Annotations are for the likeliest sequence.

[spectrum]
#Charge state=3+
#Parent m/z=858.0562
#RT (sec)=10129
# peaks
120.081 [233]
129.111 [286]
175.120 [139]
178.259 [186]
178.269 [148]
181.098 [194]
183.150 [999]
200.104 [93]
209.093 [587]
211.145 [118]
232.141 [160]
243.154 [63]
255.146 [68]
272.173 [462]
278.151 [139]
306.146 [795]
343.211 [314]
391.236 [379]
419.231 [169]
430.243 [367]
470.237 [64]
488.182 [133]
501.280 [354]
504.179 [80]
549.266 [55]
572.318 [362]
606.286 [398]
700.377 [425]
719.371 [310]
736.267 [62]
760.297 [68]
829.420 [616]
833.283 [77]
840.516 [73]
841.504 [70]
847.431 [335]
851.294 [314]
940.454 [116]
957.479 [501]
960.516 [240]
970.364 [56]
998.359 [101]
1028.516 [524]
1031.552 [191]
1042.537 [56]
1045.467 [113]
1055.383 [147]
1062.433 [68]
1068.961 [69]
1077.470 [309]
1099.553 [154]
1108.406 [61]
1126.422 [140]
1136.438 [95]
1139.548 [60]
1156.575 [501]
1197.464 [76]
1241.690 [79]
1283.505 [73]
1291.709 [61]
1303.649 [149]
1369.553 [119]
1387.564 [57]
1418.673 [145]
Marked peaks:
y1: 175.120
y2: 272.173
y3: 343.211
y4: 430.243
y5: 501.280
y6: 572.318
y7: 700.377
y8: 829.420
y9: 957.479
y10: 1028.516
y11: 1099.553
y12: 1156.575
y13: 1303.649
y14: 1418.673
y21(2+): 1077.470
b2: 209.093
b3: 306.146
b4: 419.231
y2-NH3: 255.146
y9-NH3: 940.454
y9-H2O(2+): 470.237
y12-NH3: 1139.548
y21-CH4SO(2+): 1045.467
y21-NH3(2+): 1068.961
a2: 181.098
a3: 278.151
a4: 391.236
PL-CO internal: 183.150
AQ internal: 200.104
PL internal: 211.145
PSGM(+15.99)D internal: 504.179
imm F: 120.081
Suggested sequence: (-17.03)-QPPLPSGM(+15.99)DTMDFGAAQEQAASAPR, toss-up, 60%; else (-17.03)-QPPLPSGMDTM(+15.99)DFGAAQEQAASAPR, toss-up, 40%
Positional isomers that this scan does not fully resolve.
From protein: Monophenol monooxygenase protein (RHE_PD00076, Q8KIL0); Location: 476-500; Species: Rhizobium etli

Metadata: Origin (species): Rhizobium etli CFN 42. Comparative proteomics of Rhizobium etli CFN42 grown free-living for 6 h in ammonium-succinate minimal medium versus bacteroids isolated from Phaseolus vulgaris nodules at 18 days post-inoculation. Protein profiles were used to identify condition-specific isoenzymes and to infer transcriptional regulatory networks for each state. Sample conditions: strain: CFN42; material: bacteroids from root nodules; setting: symbiosis with Phaseolus vulgaris; time: 18 days post-inoculation. Digested with trypsin. Mass spectrometer: LTQ. Fragmentation method: HCD.